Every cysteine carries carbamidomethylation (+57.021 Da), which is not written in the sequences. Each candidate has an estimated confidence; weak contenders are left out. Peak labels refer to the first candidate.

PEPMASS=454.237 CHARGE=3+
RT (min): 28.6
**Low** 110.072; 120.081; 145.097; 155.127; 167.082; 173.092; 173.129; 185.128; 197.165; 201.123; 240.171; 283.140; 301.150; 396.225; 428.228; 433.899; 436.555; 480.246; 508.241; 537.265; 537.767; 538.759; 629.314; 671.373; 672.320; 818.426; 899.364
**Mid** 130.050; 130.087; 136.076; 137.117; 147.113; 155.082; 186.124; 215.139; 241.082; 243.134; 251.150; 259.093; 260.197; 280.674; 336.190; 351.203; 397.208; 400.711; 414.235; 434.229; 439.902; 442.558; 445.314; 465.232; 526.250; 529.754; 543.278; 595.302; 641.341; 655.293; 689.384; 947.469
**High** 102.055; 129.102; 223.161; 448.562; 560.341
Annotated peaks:
y1: 147.113
y2: 260.197
y4: 445.314
y4²⁺: 223.161
y5: 560.341
y5²⁺: 280.674
y6: 689.384
y7: 818.426
y8: 947.469
y9²⁺: 538.759
y10²⁺: 595.302
b3: 414.235
b4: 543.278
b5: 672.320
y1-H2O: 129.102
y1-NH3: 130.087
y6-H2O: 671.373
y6-H2O²⁺: 336.190
y7-H2O²⁺: 400.711
y8-H2O²⁺: 465.232
y9-H2O²⁺: 529.754
b3-H2O: 396.225
b3-NH3: 397.208
b4-NH3: 526.250
b5-NH3: 655.293
b7-NH3: 899.364
precursor-NH3³⁺: 448.562
internal-GK: 186.124
internal-LE-CO: 215.139
internal-EE-H2O: 241.082
internal-LE: 243.134
internal-EE: 259.093
internal-DGK: 301.150
Imm-E: 102.055
Likeliest peptide: (+43.01)-KLEEEEDGKLK
Confidence in the match: high
PTMs: carbamylation on the N-terminus; Calculated monoisotopic mass: 1359.6882 Da; Matched intensity: 72%; Bond coverage: 9 of 10; Species: Homo sapiens; Observed mass: 1359.689 Da

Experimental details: The sample was taken from Homo sapiens. Experimental condition: material: cells; strain: 143B.TK- and its rho0 derivative (mixed); method: SILAC labelling, Q Exactive; silac mix: rho0 cells versus parental 143B.TK- cells. The proteins underwent trypsin digestion. Peptides were fragmented with HCD.